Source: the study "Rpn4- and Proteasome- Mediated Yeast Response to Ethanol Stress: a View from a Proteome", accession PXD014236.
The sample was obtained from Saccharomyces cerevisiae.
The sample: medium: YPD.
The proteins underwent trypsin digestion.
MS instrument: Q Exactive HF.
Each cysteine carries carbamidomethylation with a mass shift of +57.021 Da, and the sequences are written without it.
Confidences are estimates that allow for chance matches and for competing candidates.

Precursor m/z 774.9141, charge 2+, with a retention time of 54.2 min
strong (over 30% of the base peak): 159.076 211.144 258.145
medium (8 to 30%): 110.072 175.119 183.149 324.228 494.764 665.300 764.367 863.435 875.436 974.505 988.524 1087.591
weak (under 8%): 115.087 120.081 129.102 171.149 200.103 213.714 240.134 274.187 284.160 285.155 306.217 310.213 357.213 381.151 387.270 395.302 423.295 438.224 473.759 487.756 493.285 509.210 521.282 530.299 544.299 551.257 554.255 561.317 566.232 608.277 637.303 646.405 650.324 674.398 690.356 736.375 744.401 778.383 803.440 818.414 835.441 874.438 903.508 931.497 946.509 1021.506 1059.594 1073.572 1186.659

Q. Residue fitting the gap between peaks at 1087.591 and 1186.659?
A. It works out to 99.068, which fits valine (V) (residue mass 99.068).

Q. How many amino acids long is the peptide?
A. Its length is 17 residues.

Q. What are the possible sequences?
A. LPLVGGHEGAGVVVGMG
Estimated probability: 0.99
Close rivals: -

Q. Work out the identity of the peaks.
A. 211.144 is b2 | 183.149 is a2 | 1087.591 is b12 | 988.524 is b11 | 494.764 is b11++ | 324.228 is b3 | 110.072 is Imm-H | 875.436 is y10 | 1186.659 is b13 | 310.213 is internal-PLV | 1059.594 is a12 | 285.155 is internal-GAGV | 803.440 is b8 | 903.508 is a10 | 306.217 is b3-H2O | 395.302 is a4 | 674.398 is b7 | 646.405 is a7 | 561.317 is internal-PLVGGH | 931.497 is b10 | 423.295 is b4 | 381.151 is internal-GGHE | 544.299 is b12++

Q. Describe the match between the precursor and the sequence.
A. Since the calculated m/z is 774.9138, the error works out to +0.4 ppm.

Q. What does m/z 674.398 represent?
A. Ion: b7. m/z: 674.398. Corresponds to the first 7 residues (LPLVGGH), charge 1+.

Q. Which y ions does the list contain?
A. y10.

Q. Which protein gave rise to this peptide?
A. Alcohol dehydrogenase 2 (ADH2, P00331), residues 61 to 77; number of other genes with the same peptide: 1.